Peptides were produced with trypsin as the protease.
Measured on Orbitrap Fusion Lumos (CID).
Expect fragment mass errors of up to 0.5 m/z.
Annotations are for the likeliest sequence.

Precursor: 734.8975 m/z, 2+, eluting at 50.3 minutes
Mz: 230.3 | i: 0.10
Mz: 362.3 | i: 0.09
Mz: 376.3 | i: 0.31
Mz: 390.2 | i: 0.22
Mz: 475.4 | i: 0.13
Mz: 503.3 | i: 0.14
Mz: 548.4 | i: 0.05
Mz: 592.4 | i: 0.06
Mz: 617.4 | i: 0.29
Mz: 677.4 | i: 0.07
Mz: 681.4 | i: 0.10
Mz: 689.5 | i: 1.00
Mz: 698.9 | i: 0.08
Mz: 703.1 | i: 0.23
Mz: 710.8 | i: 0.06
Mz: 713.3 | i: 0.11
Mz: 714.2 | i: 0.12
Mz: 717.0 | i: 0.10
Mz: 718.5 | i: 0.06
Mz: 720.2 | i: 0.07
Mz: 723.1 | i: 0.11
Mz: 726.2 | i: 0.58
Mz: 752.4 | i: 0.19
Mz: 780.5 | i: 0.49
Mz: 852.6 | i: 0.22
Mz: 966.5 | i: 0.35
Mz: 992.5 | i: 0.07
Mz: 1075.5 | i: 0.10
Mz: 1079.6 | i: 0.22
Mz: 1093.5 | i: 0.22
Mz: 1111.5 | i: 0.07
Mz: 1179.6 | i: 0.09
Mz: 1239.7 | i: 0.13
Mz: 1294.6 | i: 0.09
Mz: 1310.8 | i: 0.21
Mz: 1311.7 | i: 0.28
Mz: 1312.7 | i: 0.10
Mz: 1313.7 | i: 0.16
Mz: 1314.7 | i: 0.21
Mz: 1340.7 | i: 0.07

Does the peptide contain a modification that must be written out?
Yes: a TMT 6/10/11-plex tag on the N-terminus, carbamidomethylation on C1 and a TMT 6/10/11-plex tag on K8.

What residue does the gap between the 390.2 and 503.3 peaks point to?
They sit 113.1 apart, and that matches leucine or isoleucine (L/I) (residue mass 113.1).

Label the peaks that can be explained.
376.3 [y1 +K[+229.1629]]; 592.4 [y3 +SE]; 689.5 [y4 +P]; 852.6 [y5 +Y]; 966.5 [y6 +N]; 1079.6 [y7 +I]; 390.2 [b1 +[+229.1629]-C[+57.0215]]; 503.3 [b2 +I]; 617.4 [b3 +N]; 780.5 [b4 +Y]; 1093.5 [b7 +PSE]; 1075.5 [b7-H2O]; 362.3 [a1]; 475.4 [a2]; 752.4 [a4]; 726.2 [parent-H2O^2]

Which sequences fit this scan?
[+229.1629]-C[+57.0215]INYPSEK[+229.1629]
Assignment confidence: 99%
Not ruled out: none close

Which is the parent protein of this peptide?
Fanconi anemia group M protein (FANCM, Q8IYD8), residues 1056 to 1063.